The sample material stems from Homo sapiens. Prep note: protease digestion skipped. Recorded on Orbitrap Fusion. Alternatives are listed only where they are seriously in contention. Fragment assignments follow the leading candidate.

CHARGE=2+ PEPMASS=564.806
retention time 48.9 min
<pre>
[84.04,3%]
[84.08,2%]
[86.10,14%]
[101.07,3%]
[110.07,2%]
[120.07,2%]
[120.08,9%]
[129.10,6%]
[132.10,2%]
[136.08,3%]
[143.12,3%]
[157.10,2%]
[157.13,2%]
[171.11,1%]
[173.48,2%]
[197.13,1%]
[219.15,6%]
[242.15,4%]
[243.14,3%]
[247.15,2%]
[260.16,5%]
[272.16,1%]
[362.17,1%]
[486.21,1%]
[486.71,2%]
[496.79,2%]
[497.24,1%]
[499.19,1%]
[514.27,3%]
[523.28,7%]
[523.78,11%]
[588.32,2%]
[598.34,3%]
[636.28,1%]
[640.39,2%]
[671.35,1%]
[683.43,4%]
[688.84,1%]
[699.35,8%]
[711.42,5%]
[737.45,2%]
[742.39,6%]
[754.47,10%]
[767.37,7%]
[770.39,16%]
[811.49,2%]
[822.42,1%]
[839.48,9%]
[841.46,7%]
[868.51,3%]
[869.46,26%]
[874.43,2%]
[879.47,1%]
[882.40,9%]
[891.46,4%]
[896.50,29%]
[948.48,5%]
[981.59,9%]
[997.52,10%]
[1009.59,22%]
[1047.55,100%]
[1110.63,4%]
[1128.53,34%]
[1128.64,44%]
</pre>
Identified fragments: y1+ +L at 132.10, y2+ +Q at 260.16, b4+ at 514.27, b6+ +GQ at 699.35, b7+ +A at 770.39, b8+ +V at 869.46, b9+ +Q at 997.52, y2-H2O+ at 242.15, y2-NH3+ at 243.14, b4-NH3+ at 497.24, a6+ at 671.35, a7+ at 742.39, a8+ at 841.46, Imm-E-H2O at 84.04, Imm-L/I at 86.10, Imm-Q at 101.07
Assignment: RLEDGQAVQL (99%)
Mods: none
Chemical formula: C47H81N15O17
Calculated monoisotopic mass: 1127.5935 Da
Bonds covered: 5 of 9
Protein match: Zinc finger protein 143 (ZNF143, P52747)
Protein's organism: Homo sapiens
Measured neutral mass: 1127.597 Da
Apparently also in the isolation window: VLRDNIQGIT, 2+, precursor 564.82. Ions: y1+ at 120.07, b5+ at 598.34, b6+ at 711.42, b7+ at 839.48, b8+ at 896.50, b9+ at 1009.59